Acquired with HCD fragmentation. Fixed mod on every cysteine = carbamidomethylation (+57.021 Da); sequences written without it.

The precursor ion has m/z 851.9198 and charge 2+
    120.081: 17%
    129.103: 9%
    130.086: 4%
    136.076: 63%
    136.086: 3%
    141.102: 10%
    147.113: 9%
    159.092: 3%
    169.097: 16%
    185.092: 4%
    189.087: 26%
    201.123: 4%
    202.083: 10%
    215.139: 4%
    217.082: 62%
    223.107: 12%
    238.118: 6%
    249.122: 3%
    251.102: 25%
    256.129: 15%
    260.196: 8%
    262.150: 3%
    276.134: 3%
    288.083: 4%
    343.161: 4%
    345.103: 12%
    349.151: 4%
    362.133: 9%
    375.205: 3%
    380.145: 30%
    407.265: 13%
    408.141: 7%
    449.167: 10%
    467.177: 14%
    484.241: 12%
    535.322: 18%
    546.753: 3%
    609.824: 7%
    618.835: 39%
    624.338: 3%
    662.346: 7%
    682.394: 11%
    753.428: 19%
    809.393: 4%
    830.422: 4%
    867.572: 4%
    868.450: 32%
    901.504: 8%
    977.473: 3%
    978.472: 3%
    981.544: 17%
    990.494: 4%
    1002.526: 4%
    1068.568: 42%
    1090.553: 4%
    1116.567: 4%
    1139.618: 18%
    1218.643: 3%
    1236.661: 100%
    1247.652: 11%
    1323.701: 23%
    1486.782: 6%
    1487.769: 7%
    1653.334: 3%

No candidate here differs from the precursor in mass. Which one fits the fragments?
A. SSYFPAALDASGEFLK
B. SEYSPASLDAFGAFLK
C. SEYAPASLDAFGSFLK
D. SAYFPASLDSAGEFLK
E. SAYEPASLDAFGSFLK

Answer B: SEYSPASLDAFGAFLK.

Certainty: 99%
Labelled peaks: F immonium at 120.08, y(1)-H2O at 129.10, y(1)-NH3 at 130.09, Y immonium at 136.08, PA-CO internal at 141.10, y(1) at 147.11, PA internal at 169.10, SP internal at 185.09, a(2) at 189.09, SL internal at 201.12, b(2) at 217.08, YS-CO internal at 223.11, SPA-H2O internal at 238.12, YS internal at 251.10, SPA internal at 256.13, y(2) at 260.20, AFG internal at 276.13, SPAS internal at 343.16, b(3)-H2O at 362.13, b(3) at 380.15, y(3) at 407.27, b(4)-H2O at 449.17, b(4) at 467.18, PASLD internal at 484.24, y(5) at 535.32, y(12)-H2O^2+ at 609.82, y(12)^2+ at 618.84, y(13)^2+ at 662.35, y(6) at 682.39, y(7) at 753.43, y(8) at 868.45, y(9) at 981.54, y(10) at 1068.57, y(11) at 1139.62, y(12)-H2O at 1218.64, y(12) at 1236.66, y(13) at 1323.70